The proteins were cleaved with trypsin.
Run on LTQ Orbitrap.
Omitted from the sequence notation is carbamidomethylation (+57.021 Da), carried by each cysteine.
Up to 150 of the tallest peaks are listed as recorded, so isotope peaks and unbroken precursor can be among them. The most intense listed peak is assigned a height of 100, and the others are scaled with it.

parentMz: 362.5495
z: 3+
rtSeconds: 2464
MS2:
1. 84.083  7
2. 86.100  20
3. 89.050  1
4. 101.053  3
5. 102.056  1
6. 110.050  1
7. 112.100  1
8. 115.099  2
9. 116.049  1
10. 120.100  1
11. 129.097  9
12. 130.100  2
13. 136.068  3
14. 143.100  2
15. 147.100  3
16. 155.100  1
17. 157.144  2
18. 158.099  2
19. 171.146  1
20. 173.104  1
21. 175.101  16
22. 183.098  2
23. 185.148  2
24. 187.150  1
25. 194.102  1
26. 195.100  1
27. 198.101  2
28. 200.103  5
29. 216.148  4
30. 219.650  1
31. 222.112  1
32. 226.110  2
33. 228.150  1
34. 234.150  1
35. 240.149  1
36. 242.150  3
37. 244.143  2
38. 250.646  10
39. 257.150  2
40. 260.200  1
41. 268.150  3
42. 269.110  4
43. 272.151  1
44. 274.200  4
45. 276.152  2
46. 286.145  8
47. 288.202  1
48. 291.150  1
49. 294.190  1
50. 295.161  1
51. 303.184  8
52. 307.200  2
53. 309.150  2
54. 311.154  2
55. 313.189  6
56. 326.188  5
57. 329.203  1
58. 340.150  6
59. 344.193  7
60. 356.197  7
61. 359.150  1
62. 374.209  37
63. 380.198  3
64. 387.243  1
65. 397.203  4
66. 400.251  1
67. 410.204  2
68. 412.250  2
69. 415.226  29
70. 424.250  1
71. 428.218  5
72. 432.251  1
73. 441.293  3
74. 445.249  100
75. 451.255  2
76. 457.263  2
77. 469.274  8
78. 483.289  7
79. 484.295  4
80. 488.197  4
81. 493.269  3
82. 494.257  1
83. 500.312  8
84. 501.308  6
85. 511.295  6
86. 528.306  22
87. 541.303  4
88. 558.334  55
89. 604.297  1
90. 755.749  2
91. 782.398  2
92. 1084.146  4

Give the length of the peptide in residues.
Its length is 10 residues.

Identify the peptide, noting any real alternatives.
SKQAILAAQR (prob. 0.99)

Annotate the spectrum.
445.249 y4
558.334 y5
374.209 y3
415.226 b4
528.306 b5
500.312 a5
286.145 y2-NH3
344.193 b3
511.295 b5-NH3
200.103 int. QA
428.218 y4-NH3
326.188 b3-H2O
541.303 y5-NH3

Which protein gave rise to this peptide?
Endothelial differentiation-related factor 1 (EDF1, O60869), residues 24 to 33.

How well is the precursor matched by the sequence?
A theoretical m/z of 362.5524 puts the error at -7.9 ppm.